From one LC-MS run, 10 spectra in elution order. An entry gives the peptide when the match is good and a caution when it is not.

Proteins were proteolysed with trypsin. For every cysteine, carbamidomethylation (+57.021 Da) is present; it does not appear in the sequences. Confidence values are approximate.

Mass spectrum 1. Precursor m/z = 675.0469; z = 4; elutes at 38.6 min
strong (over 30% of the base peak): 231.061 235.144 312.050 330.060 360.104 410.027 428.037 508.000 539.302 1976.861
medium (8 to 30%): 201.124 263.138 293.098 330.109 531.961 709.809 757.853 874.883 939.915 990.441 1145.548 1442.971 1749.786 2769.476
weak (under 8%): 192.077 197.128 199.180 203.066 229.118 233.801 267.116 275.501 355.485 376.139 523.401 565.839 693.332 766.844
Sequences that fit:
- DDEVVYVETDNTGDDRYGDHQVR 90%
Chemical formula: C111H165N33O46
Precursor error: -0.1 ppm
Backbone bonds with an ion: 7 of 22
Observed mass: 2696.158 Da
Fragment annotation: y4 (539.302); b3 (360.104); b2 (231.061); y17 (1976.861); y15^2 (874.883); y9 (1145.548); y13^2 (766.844); y6-18 (693.332); a2 (203.066)

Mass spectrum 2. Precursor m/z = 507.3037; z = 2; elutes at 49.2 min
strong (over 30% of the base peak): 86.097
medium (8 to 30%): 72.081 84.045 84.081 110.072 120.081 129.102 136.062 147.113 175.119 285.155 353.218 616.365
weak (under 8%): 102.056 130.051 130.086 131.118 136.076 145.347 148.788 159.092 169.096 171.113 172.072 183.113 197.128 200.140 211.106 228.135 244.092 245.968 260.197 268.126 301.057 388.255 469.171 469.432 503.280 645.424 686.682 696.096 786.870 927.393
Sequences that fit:
- LNGLLDGALK 99%
Chemical formula: C45H80N12O14
Precursor error: +1.1 ppm
Backbone bonds with an ion: 7 of 9
Observed mass: 1012.593 Da
Fragment annotation: immonium L/I (86.097); immonium K-17 (84.081); y1-18 (129.102); y1 (147.113); b3 (285.155); y6 (616.365); y1-17 (130.086); y4 (388.255); y5 (503.280); b2 (228.135); int(DGA) (244.092); int(NG) (172.072); b3-17 (268.126); a2 (200.140); b2-17 (211.106); y2 (260.197); int(GL) (171.113)

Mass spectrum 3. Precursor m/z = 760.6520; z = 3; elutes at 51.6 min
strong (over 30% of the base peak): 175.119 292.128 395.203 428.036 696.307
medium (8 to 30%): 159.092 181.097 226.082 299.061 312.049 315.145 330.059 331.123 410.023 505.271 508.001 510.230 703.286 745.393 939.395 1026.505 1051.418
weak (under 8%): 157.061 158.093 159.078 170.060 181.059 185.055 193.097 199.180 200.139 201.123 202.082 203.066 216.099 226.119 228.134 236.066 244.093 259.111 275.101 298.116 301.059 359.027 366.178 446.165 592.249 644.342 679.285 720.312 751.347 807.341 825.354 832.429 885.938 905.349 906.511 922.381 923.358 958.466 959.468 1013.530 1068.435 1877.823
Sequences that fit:
- YQWQNYGASNENEWDGYR 99%
Chemical formula: C101H130N28O34
Precursor error: +1.6 ppm
Backbone bonds with an ion: 9 of 17
Observed mass: 2278.934 Da
Fragment annotation: y3 (395.203); y5 (696.307); b2 (292.128); y1 (175.119); y7 (939.395); y4 (510.230); immonium W (159.092); y8-17 (1051.418); int(SNE) (331.123); int(QW) (315.145); b5-17 (703.286); int(NE-18) (226.082); int(NE) (244.093); y6 (825.354); y6-18 (807.341); y8 (1068.435); b7-18 (922.381); b7-17 (923.358); y5-17 (679.285); int(GAS) (216.099); b5 (720.312); int(WQNY) (592.249); int(SN) (202.082); int(AS) (159.078); b2-17 (275.101); y1-17 (158.093)

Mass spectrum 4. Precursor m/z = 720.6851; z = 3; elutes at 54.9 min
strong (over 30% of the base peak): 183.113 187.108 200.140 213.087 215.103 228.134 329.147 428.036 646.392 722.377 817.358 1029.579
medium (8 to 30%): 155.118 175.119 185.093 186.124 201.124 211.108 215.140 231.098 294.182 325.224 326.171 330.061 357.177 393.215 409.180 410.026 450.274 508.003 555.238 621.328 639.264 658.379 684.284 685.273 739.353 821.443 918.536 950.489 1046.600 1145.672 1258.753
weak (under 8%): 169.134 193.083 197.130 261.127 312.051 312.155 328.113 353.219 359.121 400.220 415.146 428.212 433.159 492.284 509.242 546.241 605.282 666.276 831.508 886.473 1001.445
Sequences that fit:
- DVNVPDIGGDEVEVTEVM[Oxidation]VK 90%
Chemical formula: C91H150N22O36S
Precursor error: +1.4 ppm
Backbone bonds with an ion: 9 of 19
Observed mass: 2159.033 Da
Fragment annotation: b3 (329.147); y6 (722.377); a2 (187.108); int(IGG) (228.134); b2 (215.103); int(PDIGGD) (555.238); y7 (821.443); y6-64 (658.379); y3 (393.215); int(PDI) (326.171); y8 (950.489); y5 (621.328); a4 (400.220); y4 (492.284); b4 (428.212); int(VPD) (312.155); int(GGDE) (359.121)

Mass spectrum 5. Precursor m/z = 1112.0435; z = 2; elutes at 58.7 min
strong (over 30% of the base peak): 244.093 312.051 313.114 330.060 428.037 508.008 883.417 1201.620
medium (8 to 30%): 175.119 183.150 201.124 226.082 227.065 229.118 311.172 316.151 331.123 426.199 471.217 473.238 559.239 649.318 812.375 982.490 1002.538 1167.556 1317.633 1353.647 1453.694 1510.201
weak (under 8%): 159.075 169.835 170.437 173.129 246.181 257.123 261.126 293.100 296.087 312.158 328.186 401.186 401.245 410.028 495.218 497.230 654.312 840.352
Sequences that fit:
- DQSIDLVVDANAVAYNSSDVK 99%
Chemical formula: C94H151N25O37
Precursor error: +1.0 ppm
Backbone bonds with an ion: 10 of 20
Observed mass: 2222.072 Da
Fragment annotation: y8 (883.417); b3-18 (313.114); b2 (244.093); y7 (812.375); y13 (1353.647); y9 (982.490); b3 (331.123); int(SID) (316.151); b4-18 (426.199); y6 (649.318); b5 (559.239); y11 (1167.556); b2-17 (227.065); b2-18 (226.082); b6-18 (654.312); y2 (246.181); int(DLV) (328.186); int(ANA) (257.123)

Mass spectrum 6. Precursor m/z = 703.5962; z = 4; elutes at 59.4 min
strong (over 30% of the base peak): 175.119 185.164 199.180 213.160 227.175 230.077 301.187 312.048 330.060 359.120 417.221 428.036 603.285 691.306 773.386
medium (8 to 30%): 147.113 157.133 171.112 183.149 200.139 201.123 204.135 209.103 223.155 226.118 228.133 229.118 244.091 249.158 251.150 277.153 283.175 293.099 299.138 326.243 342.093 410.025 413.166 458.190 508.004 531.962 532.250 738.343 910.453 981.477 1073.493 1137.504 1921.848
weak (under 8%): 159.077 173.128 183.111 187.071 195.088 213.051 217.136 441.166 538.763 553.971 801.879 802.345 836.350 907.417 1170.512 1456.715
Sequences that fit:
- ILVLYYSMYGHIETM[Oxidation]AHAVADGANR 55%
- ILVLYYSM[Oxidation]YGHIETMAHAVADGANR 35%
Same sequence; the site is what is uncertain.
Observed mass: 2810.356 Da
Fragment annotation (first sequence): y4 (417.221); a2 (199.180); b2 (227.175); y8 (773.386); y6 (603.285); y1 (175.119); y9 (910.453); b3 (326.243); y5 (532.250); int(ADG) (244.091); y10 (981.477)
Another precursor seems to contribute: DNEVLGTMIGNFQGEGM[Oxidation]PGK, charge 3, m/z 703.99; its peaks: y1 (147.113); y2 (204.135); b2 (230.077); y3 (301.187); b3 (359.120); b4 (458.190); y7 (691.306); y11 (1137.504)

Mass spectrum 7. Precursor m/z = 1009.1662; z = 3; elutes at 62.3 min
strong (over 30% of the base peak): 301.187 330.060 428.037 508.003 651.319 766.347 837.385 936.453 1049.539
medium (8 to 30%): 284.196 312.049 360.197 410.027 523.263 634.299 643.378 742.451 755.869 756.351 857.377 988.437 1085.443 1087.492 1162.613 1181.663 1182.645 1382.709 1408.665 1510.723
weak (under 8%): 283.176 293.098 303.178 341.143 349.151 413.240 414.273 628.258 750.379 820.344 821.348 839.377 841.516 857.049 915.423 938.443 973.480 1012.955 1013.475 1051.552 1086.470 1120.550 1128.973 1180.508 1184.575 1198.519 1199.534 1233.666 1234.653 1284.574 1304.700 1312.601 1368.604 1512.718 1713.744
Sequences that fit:
- LVM[Oxidation]SSDSYGEIIGQFNSPDGAVVGATLPGK 90%
Chemical formula: C132H209N33O46S
Precursor error: +0.6 ppm
Backbone bonds with an ion: 11 of 29
Observed mass: 3024.477 Da
Fragment annotation: y3 (301.187); b3 (360.197); y13 (1181.663); y8 (742.451); y7 (643.378); b10 (1085.443); y15 (1382.709); y3-18 (283.176); b11-18 (1180.508); y28^3 (938.443); y9 (841.516); y4 (414.273); b11 (1198.519)

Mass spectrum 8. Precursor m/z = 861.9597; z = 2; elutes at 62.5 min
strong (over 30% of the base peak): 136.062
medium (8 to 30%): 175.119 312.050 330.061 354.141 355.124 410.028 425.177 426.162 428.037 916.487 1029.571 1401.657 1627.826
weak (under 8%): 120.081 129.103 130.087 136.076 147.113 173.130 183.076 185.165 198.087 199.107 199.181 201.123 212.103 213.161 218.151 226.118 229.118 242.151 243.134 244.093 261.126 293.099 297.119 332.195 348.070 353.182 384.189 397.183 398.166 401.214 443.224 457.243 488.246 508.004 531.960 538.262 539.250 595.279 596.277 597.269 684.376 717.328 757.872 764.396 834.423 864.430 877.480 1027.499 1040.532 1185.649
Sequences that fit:
- [Gln->pyro-Glu]-QANGALGVLSQQLQNAK 99%
Chemical formula: C73H123N23O25
Precursor error: -0.7 ppm
Backbone bonds with an ion: 11 of 16
Observed mass: 1721.905 Da
Fragment annotation: b4 (354.141); y8 (916.487); b5 (425.177); y9 (1029.571); y1-18 (129.103); y2-17 (201.123); y1 (147.113); y1-17 (130.087); b6 (538.262); b2 (183.076); y4-17 (443.224); y11 (1185.649); b3 (297.119); y3 (332.195); a5 (397.183); y2 (218.151); y6-17 (684.376); b7 (595.279)

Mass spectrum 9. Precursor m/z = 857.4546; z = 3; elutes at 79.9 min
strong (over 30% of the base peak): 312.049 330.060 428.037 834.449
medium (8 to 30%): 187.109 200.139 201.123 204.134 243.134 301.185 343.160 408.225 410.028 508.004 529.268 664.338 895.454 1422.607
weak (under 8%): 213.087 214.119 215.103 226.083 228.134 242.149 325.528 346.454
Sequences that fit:
- DVQLEQELLLEAQNLGLGAQFGGK 90%
Chemical formula: C113H184N30O38
Precursor error: +1.2 ppm
Backbone bonds with an ion: 6 of 23
Observed mass: 2569.342 Da
Fragment annotation: y9 (834.449); a2 (187.109); y7 (664.338); y4 (408.225); b3 (343.160); y2 (204.134); int(LGA) (242.149); int(GLG) (228.134); b2 (215.103)

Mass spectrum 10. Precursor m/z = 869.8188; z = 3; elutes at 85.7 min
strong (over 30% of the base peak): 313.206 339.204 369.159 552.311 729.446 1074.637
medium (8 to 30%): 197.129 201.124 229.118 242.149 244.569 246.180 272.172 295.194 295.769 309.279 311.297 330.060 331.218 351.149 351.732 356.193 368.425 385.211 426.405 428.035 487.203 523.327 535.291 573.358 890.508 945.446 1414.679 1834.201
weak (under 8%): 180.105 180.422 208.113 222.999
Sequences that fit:
- LGANPVPLQLAIGAEEGFTGVVDLVK 90%
Chemical formula: C119H195N29O36
Precursor error: +1.0 ppm
Backbone bonds with an ion: 8 of 25
Observed mass: 2606.435 Da
Fragment annotation: y7 (729.446); b11 (1074.637); b6 (552.311); b9 (890.508); y5 (573.358); b4 (356.193); b6-17 (535.291); y2 (246.180); b3 (242.149)